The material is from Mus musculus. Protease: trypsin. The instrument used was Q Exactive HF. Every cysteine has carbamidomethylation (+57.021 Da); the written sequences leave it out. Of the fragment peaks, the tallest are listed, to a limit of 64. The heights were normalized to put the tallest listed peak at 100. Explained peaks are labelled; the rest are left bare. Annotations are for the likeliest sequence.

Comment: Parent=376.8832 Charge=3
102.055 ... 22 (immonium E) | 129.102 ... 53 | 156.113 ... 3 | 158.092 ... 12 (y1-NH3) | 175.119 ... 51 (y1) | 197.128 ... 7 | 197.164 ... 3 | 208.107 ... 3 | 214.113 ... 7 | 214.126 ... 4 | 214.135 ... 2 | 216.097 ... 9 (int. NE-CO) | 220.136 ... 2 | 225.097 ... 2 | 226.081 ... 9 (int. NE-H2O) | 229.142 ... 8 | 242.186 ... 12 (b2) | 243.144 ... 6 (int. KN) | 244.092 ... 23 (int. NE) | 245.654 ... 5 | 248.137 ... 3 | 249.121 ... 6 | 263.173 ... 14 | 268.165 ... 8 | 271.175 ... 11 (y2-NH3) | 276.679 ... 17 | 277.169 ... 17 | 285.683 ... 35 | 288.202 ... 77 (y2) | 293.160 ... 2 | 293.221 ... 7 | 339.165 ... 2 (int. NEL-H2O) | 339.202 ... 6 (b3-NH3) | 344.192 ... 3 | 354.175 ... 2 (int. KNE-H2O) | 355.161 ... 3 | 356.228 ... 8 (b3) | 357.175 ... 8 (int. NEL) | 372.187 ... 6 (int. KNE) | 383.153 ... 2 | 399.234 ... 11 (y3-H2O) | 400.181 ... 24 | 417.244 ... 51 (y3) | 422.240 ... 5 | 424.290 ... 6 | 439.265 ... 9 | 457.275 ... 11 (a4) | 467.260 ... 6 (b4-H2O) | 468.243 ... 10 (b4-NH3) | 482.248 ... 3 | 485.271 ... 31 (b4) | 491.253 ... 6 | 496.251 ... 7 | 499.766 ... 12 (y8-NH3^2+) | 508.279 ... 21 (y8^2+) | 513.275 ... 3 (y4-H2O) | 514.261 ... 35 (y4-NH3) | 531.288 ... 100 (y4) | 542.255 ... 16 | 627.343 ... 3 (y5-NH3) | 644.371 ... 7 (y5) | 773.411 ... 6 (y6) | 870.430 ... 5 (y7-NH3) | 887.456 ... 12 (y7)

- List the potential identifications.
    LKNELNELR - almost certain, 99%